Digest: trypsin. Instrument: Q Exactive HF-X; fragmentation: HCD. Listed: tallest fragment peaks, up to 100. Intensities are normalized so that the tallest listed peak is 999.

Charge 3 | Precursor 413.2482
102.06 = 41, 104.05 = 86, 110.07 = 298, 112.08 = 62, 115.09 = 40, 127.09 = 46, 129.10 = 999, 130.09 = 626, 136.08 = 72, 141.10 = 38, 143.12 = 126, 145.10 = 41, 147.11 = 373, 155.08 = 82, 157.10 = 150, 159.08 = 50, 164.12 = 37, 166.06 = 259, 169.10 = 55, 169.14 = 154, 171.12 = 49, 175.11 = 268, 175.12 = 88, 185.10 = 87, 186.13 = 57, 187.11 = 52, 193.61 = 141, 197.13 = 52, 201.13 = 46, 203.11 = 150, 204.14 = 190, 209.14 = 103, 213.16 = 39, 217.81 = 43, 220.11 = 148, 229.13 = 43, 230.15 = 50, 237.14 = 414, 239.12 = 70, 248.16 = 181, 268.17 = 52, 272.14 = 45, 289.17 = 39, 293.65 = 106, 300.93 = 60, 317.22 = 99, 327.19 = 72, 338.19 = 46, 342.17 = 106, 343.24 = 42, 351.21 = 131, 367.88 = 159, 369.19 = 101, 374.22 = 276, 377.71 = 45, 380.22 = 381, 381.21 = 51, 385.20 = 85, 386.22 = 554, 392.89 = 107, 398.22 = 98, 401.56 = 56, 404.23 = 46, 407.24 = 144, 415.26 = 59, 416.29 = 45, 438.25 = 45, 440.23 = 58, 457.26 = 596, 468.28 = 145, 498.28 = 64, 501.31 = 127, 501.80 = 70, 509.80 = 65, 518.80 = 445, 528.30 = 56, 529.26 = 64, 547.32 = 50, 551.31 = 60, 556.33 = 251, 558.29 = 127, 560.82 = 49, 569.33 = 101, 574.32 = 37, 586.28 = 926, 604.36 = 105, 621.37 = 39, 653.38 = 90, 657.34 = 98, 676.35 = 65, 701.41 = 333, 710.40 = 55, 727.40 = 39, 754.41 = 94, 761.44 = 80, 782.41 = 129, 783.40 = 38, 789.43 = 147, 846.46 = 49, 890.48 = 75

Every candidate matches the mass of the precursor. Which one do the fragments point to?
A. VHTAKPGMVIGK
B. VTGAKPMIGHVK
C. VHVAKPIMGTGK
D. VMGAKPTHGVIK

A (VHTAKPGMVIGK). b and y ions that find a matching peak: 9 for A, 2 for B, 5 for C and 3 for D.

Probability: 0.99
Interpreted peaks: [(104.05, "immonium M"), (110.07, "immonium H"), (129.10, "y1-18"), (130.09, "y1-17"), (147.11, "y1"), (186.13, "y2-18"), (187.11, "y2-17"), (204.14, "y2"), (209.14, "a2"), (237.14, "b2"), (317.22, "y3"), (338.19, "b3"), (351.21, "y7^2"), (380.22, "y11^3"), (385.20, "int PGMV"), (407.24, "parent-18^3"), (415.26, "y8^2"), (416.29, "y4"), (438.25, "int HTAK"), (498.28, "int PGMVI"), (501.31, "y10^2"), (560.82, "y11-18^2"), (604.36, "y6"), (701.41, "y7")]